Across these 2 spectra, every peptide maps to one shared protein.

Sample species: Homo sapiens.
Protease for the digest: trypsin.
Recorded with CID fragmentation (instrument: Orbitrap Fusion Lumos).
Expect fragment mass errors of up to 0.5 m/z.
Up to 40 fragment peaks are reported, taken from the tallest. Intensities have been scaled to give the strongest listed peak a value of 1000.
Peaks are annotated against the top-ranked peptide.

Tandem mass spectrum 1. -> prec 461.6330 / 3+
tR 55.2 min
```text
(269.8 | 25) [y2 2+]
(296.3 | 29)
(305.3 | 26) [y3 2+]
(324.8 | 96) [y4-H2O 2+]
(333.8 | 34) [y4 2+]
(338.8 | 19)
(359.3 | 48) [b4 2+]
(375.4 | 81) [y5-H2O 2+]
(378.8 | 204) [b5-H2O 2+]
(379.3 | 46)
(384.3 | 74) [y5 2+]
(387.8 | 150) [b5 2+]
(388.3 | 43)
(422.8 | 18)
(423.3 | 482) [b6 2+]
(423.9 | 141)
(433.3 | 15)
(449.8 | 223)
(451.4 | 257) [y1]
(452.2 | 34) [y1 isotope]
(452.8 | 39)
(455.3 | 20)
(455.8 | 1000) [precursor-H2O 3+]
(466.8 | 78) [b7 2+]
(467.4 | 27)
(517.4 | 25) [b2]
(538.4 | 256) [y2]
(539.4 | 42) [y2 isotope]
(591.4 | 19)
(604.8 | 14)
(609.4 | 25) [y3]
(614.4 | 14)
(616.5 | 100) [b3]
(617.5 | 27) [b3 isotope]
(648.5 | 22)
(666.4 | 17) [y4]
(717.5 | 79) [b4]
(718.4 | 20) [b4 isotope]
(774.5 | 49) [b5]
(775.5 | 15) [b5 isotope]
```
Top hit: (tmtpro)-VIVTGASK(tmtpro) (confidence 0.99)

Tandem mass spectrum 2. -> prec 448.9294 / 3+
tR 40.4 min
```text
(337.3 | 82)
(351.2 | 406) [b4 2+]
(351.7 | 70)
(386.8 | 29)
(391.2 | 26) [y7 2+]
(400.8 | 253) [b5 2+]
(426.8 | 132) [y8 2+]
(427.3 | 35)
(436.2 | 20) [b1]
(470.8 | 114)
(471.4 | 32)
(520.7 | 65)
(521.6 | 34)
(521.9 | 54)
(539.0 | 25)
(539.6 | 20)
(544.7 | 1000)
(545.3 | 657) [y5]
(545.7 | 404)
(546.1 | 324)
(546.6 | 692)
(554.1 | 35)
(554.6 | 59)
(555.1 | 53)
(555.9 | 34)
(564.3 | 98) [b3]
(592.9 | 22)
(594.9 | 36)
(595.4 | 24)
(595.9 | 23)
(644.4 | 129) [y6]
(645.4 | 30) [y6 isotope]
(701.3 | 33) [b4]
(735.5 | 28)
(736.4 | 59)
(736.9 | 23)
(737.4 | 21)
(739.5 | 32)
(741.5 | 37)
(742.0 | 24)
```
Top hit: (tmtpro)-MGAHVVVTAR (confidence 0.98)

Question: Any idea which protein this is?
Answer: 11-beta-hydroxysteroid dehydrogenase 1 (HSD11B1, P28845).

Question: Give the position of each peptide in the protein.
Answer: VIVTGASK (37-44), MGAHVVVTAR (57-66).

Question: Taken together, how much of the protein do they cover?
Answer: covered=18; length=292 residues; coverage=6%